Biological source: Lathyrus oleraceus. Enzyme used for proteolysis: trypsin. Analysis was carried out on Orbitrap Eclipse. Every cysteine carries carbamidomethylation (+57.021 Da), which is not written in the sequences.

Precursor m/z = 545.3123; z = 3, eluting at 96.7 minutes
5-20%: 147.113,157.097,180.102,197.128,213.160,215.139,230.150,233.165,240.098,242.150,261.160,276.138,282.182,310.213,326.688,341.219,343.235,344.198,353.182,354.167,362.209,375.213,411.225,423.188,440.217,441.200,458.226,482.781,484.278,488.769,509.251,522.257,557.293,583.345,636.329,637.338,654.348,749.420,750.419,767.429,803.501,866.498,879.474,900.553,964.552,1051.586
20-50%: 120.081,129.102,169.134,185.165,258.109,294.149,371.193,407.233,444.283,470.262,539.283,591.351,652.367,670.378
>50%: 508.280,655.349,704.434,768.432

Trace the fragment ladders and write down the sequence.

The precursor at m/z 545.3123, charge 3+, has a neutral mass of 1632.915 Da.

Beginning at water plus a proton (19.018), read the y ions from the C-terminus:
y1 147.113: +128.095 = K
y2 294.149: +147.036 = M(+15.99)
y3 407.233: +113.084 = L/I
y4 508.280: +101.047 = T
y5 655.349: +147.069 = F
y6 768.432: +113.083 = L/I
y8 964.552: +196.120 = tentatively P + V, order unknown
y9 1051.586: +87.034 = S
The whole peptide (MH+) lies 582.34 above the last y ion, matching an open gap

Here is the b series, read from the N-terminus and starting from a proton (1.007):
b2 213.160: +212.153 = tentatively L/I + V, order unknown
b3 341.219: +128.059 = Q
b4 470.262: +129.043 = E
b5 583.345: +113.083 = L/I
b6 670.378: +87.033 = S
b7 767.429: +97.051 = P
b8 866.498: +99.069 = V

Putting the steps together: [212.153]QELSPVLFTLM(ox)K. This is not a full sequence. Leu and Ile weigh the same, so both are written L.

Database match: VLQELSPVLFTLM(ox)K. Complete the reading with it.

The gap of 212.153 is VL, calculated 212.152.
Total: 1632.916 Da calculated, 1632.915 Da from the precursor.

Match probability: 99%
Annotation: 120.081 = imm F, 129.102 = y1-H2O, 147.113 = y1, 169.134 = internal-PV-CO, 185.165 = a2, 197.128 = internal-PV, 213.160 = b2, 215.139 = internal-TL, 230.150 = y2-CH4SO, 233.165 = internal-LF-CO, 240.098 = internal-QE-H2O, 242.150 = internal-LQ, 258.109 = internal-QE, 261.160 = internal-LF, 276.138 = y2-H2O, 294.149 = y2, 310.213 = internal-PVL, 341.219 = b3, 343.235 = y3-CH4SO, 344.198 = internal-LFT-H2O, 353.182 = internal-LQE-H2O, 362.209 = internal-LFT, 371.193 = internal-LQE, 407.233 = y3, 444.283 = y4-CH4SO, 458.226 = internal-QELS, 470.262 = b4, 482.781 = y8^2, 484.278 = internal-LQEL, 508.280 = y4, 583.345 = b5, 591.351 = y5-CH4SO, 637.338 = y5-H2O, 652.367 = b6-H2O, 655.349 = y5, 670.378 = b6, 704.434 = y6-CH4SO, 749.420 = b7-H2O, 750.419 = y6-H2O, 767.429 = b7, 768.432 = y6, 803.501 = y7-CH4SO, 866.498 = b8, 900.553 = y8-CH4SO, 964.552 = y8, 1051.586 = y9